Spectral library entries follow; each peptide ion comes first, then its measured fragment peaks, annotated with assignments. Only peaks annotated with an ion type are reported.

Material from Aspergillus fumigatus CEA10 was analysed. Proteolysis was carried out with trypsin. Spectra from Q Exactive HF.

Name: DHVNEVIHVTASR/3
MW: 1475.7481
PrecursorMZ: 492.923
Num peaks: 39
158.0922 129 y1-17
173.1282 52 int(VT-28)
175.1189 392 y1
201.1233 61 int(VT)
209.1398 225 int(HV-28)
214.1184 127 int(VN)
216.0974 51 int(NE-28)
223.1554 38 int(IH-28)
225.0980 245 a2
235.0832 158 b2-18
237.1349 180 int(HV)
244.0927 192 int(NE)
245.1234 105 y2-17
251.1504 55 int(IH)
253.0931 999 b2
262.1520 46 y2
316.1613 54 y3-17
333.1880 90 y3
334.1493 65 b3-18
335.6857 73 y6^2
343.1615 267 int(VNE)
350.2189 58 int(VIH)
352.1609 224 b3
434.2358 671 y4
442.2312 32 int(VNEV)
466.2069 93 b4
480.2206 32 int(HVNE)
515.2979 48 y5-18
533.3050 699 y5
577.2416 48 b5-18
595.2462 270 b5
653.3390 37 y6-17
666.3215 32 a6
670.3624 518 y6
676.3060 30 b6-18
694.3154 231 b6
783.4476 231 y7
807.3948 102 b7
882.5176 50 y8
Certainty: 99%

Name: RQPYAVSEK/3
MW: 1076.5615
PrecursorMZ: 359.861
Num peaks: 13
129.1026 180 y1-18
130.0859 243 y1-17
136.0756 103 immonium Y
147.1130 290 y1
257.1709 166 a2
258.1439 181 y2-18
268.1394 159 b2-17
276.1559 75 y2
285.1665 999 b2
363.1854 288 y3
462.2524 86 y4
533.2957 125 y5
545.2784 89 b4
Certainty: 99%

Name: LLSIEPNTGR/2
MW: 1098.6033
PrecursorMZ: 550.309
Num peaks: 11
173.1281 518 int(LS-28)
175.1195 146 y1
199.1802 813 a2
201.1236 220 int(LS)
227.1748 340 b2
296.1964 194 b3-18
314.2069 122 b3
527.2513 148 y5-17
544.2838 999 y5
673.3223 369 y6
873.4420 781 y8
Certainty: 99%